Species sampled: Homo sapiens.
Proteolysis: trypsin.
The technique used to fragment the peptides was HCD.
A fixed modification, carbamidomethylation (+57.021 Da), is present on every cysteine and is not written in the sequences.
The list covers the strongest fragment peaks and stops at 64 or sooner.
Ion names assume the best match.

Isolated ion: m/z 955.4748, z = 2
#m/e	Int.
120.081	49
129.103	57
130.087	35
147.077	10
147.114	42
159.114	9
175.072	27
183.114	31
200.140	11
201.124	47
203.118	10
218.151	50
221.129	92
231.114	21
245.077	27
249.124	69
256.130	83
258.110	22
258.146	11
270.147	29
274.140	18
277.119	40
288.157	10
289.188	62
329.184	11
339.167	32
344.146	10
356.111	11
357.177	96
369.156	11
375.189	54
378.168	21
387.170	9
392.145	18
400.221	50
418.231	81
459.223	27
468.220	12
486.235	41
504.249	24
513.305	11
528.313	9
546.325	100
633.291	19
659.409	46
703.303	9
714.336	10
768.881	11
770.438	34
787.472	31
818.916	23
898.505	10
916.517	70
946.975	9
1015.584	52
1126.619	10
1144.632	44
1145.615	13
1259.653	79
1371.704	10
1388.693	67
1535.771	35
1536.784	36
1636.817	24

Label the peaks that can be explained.
147.114 y1
218.151 y2
289.188 y3
418.231 y4
546.325 y5
659.409 y6
787.472 y7
916.517 y8
1015.584 y9
1144.632 y10
1259.653 y11
1388.693 y12
1535.771 y13
1636.817 y14
818.916 y14^2+
175.072 b2
274.140 b3
375.189 b4
129.103 y1-18
130.087 y1-17
200.140 y2-18
201.124 y2-17
400.221 y4-18
528.313 y5-18
770.438 y7-17
898.505 y8-18
1126.619 y10-18
256.130 b3-18
357.177 b4-18
504.249 b5-18
633.291 b6-18
147.077 a2
946.975 precursor-17^2+
221.129 int. TF-28
231.114 int. TF-18
245.077 int. ED
249.124 int. TF
258.110 int. EQ
258.146 int. KE
270.147 int. SVT-18
277.119 int. FE
288.157 int. SVT
329.184 int. KEA
344.146 int. DEV
378.168 int. TFE
392.145 int. FED
120.081 imm F
1536.784 y13 M+1

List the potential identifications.
* SSVTFEDEVEQIKEAAK (secure)

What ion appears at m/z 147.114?
The ion y1 accounts for m/z 147.114: the last residue (K), charge 1+.

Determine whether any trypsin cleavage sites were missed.
The missed-cleavage count is 1, with no cut after K13.

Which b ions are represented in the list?
b2, b3 and b4.